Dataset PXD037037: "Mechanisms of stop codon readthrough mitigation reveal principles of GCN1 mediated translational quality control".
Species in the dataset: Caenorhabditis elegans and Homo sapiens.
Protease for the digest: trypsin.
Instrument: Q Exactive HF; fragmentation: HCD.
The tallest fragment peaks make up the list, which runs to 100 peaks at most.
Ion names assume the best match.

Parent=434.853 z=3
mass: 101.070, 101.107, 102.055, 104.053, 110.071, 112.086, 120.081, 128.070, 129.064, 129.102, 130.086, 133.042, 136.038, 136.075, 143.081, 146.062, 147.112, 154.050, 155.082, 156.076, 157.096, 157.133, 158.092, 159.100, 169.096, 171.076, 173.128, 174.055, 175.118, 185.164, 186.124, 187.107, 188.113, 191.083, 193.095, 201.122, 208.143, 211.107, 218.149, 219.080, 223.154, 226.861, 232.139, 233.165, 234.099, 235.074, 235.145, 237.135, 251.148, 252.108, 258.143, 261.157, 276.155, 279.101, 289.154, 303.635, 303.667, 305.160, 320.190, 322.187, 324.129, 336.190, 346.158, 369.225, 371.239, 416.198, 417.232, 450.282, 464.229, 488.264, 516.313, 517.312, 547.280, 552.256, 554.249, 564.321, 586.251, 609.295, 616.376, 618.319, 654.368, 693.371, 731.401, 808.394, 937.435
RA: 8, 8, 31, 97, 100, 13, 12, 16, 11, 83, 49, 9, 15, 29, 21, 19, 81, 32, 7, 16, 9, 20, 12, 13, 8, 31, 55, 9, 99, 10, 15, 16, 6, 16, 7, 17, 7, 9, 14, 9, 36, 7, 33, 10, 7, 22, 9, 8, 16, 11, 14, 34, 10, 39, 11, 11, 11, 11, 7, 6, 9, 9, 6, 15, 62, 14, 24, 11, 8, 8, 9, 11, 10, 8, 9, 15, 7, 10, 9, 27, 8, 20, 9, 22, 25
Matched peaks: {"147.112": "y1 +K", "450.282": "y3 +FR", "564.321": "y4 +N", "693.371": "y5 +E", "808.394": "y6 +D", "937.435": "y7 +E", "586.251": "y9(2+) +SM[Oxidation]", "219.080": "b2 +MS", "129.102": "y1-H2O", "130.086": "y1-NH3", "191.083": "a2", "101.107": "imm. K", "102.055": "imm. E", "104.053": "imm. M", "112.086": "imm. R-NH3", "120.081": "imm. F"}
Putative IDs:
* MSM[Oxidation]EDENFRK | fair
* M[Oxidation]SMEDENFRK | speculative
Species: Homo sapiens; Neutral mass: 1301.537 Da